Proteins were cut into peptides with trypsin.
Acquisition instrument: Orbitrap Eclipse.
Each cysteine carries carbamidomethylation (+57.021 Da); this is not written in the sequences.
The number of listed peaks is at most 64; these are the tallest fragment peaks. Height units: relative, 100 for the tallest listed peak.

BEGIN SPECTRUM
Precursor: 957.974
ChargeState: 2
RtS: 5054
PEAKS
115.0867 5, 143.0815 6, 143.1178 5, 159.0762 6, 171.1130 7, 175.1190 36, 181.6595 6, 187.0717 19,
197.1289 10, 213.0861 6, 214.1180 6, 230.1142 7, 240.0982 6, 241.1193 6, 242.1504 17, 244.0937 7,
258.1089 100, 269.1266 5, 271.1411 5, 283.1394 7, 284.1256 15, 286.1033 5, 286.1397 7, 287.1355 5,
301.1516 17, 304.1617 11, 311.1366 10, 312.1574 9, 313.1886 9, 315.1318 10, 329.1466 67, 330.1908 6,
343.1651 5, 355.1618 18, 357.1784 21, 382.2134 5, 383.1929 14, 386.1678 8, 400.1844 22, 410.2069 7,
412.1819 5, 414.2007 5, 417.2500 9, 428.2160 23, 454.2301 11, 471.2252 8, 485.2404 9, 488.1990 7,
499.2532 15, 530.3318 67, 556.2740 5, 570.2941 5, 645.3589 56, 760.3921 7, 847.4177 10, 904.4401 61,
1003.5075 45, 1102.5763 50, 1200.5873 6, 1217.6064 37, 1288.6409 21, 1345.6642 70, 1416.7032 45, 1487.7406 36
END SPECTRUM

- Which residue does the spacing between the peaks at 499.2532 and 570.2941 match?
  The gap is 71.0409, which matches alanine (A), residue mass 71.0371.

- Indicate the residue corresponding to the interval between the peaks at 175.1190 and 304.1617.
  Difference 129.0427, in line with glutamate (E) (residue mass 129.0426).

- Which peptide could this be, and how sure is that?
  ADAAVAAGADVVGSDDLIER - 99%

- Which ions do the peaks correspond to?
  internal AA-CO at 115.0867 | internal AA at 143.0815 | internal AV-CO at 143.1178 | a_2 at 159.0762 | internal AV at 171.1130 | y_1 at 175.1190 | b_2 at 187.0717 | a_3 at 230.1142 | b_3-H2O at 240.0982 | internal AAV at 242.1504 | internal GAD at 244.0937 | b_3 at 258.1089 | internal AAGA at 271.1411 | internal ADV at 286.1397 | y_2-NH3 at 287.1355 | a_4 at 301.1516 | y_2 at 304.1617 | b_4-H2O at 311.1366 | internal AAVA at 313.1886 | internal AGAD at 315.1318 | b_4 at 329.1466 | internal GADV at 343.1651 | internal DAAV at 357.1784 | b_5-H2O at 410.2069 | y_3 at 417.2500 | b_5 at 428.2160 | b_6 at 499.2532 | y_4 at 530.3318 | b_7 at 570.2941 | y_5 at 645.3589 | y_6 at 760.3921 | y_7 at 847.4177 | y_8 at 904.4401 | y_9 at 1003.5075 | y_10 at 1102.5763 | y_11-NH3 at 1200.5873 | y_11 at 1217.6064 | y_12 at 1288.6409 | y_13 at 1345.6642 | y_14 at 1416.7032 | y_15 at 1487.7406

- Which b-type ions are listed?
  b2, b3, b4, b5, b6 and b7.

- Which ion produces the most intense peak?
  That peak, m/z 258.1089, is b_3: the first 3 residues (ADA), charge 1+.